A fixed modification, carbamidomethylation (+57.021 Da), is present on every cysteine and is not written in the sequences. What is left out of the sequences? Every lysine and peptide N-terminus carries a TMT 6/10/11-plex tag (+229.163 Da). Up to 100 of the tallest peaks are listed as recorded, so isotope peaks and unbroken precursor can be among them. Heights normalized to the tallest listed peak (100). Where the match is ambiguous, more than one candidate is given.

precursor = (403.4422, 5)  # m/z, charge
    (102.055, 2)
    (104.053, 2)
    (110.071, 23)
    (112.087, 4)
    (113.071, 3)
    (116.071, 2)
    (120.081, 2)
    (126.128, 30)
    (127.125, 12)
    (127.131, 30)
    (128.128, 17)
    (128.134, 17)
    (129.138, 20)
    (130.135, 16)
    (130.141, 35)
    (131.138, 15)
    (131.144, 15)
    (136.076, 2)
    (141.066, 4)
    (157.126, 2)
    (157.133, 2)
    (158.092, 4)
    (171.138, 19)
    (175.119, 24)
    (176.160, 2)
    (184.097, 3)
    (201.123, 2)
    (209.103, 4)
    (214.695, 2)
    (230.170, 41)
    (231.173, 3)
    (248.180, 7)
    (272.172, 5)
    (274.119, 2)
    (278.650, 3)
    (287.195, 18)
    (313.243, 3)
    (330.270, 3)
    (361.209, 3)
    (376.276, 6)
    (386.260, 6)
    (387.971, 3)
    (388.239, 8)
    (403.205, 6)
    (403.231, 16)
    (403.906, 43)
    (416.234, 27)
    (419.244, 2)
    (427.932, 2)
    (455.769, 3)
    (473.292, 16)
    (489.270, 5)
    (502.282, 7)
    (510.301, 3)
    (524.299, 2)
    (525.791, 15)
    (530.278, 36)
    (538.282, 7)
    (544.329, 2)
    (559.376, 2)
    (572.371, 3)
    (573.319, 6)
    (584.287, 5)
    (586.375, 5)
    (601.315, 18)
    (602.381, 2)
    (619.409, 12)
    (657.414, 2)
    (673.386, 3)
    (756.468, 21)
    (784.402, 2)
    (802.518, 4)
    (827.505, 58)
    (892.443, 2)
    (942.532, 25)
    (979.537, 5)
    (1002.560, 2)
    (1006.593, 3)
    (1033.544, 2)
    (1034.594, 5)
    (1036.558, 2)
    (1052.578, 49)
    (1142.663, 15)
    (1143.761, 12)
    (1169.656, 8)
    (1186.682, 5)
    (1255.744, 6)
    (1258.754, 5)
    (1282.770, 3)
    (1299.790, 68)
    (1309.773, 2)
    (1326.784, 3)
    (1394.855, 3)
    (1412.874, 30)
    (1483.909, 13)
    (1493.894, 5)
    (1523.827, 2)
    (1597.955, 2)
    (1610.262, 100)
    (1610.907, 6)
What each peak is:
| m/z | ion |
|---|---|
| 175.119 | y1 +R |
| 619.409 | y3 +SK |
| 756.468 | y4 +H |
| 827.505 | y5 +A |
| 942.532 | y6 +D |
| 1299.790 | y7 +K |
| 1412.874 | y8 +L |
| 1483.909 | y9 +A |
| 1597.955 | y10 +N |
| 287.195 | b1 +G |
| 416.234 | b2 +E |
| 530.278 | b3 +N |
| 601.315 | b4 +A |
| 1186.682 | b7 +LKD |
| 158.092 | y1-NH3 |
| 602.381 | y3-NH3 |
| 1282.770 | y7-NH3 |
| 1394.855 | y8-H2O |
| 584.287 | b4-NH3 |
| 1169.656 | b7-NH3 |
| 388.239 | a2 |
| 502.282 | a3 |
| 573.319 | a4 |
| 209.103 | int. AH |
| 473.292 | int. KD |
| 544.329 | int. KDA |
| 586.375 | int. LKD |
| 657.414 | int. ALKD |
| 102.055 | immonium E |
| 110.071 | immonium H |
| 112.087 | immonium R-NH3 |
| 230.170 | intact tag |
| 126.128 | reporter ion |
| 127.125 | reporter ion |
| 127.131 | reporter ion |
| 128.128 | reporter ion |
| 128.134 | reporter ion |
| 129.138 | reporter ion |
| 130.135 | reporter ion |
| 130.141 | reporter ion |
| 131.138 | reporter ion |
| 131.144 | reporter ion |
| 231.173 | intact tag 13C |
Possible peptides:
* GENALKDAHSKR (almost certain, 99%)
Elemental formula: C78[13C]12H152N23[15N]3O25 | Explained intensity: 62% | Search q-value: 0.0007 | Protein match: Keratin, type II cytoskeletal 4 (KRT4, P19013)

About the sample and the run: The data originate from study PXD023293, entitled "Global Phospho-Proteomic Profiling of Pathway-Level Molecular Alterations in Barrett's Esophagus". Organism(s): Homo sapiens. The sample: material: esophageal biopsy; multiplexed: Barrett's esophagus, paired adjacent normal and non-Barrett's control biopsies. Digestion: trypsin. Recorded on Q Exactive HF-X. Multiply charged fragments may be listed at their singly charged m/z, since the data were charge-deconvoluted.